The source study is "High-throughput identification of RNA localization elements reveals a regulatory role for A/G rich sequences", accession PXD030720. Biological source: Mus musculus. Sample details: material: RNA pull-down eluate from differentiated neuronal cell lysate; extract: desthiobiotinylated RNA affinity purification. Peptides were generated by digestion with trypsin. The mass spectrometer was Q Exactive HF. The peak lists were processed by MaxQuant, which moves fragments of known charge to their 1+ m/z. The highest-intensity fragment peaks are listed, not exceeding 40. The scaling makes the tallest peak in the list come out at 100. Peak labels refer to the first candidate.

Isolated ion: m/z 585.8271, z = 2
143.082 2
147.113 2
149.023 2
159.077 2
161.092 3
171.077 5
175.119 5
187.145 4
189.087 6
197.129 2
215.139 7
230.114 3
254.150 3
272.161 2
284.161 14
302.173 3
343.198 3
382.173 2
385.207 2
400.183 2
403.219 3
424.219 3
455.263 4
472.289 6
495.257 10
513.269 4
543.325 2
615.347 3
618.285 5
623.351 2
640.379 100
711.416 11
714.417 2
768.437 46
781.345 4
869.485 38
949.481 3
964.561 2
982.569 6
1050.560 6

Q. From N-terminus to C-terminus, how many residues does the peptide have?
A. 12 residues long.

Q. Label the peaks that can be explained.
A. y1 +R (175.119); y4 +PTV (472.289); y5 +A (543.325); y6 +P (640.379); y7 +A (711.416); y8 +G (768.437); y9 +T (869.485); y10 +L (982.569); b2 +ST (189.087); b3 +L (302.173); b4 +T (403.219); y4-NH3 (455.263); y6-NH3 (623.351); y10-H2O (964.561); b2-H2O (171.077); b3-H2O (284.161); b4-H2O (385.207); b6-H2O (513.269); a2 (161.092); internal TG (159.077); internal TL-CO (187.145); internal TL-H2O (197.129); internal TL (215.139); internal TGA (230.114); internal LTG-H2O (254.150); internal LTG (272.161); internal LTGA (343.198)

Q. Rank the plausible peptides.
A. STLTGAPAPTVR [near certain, 99%]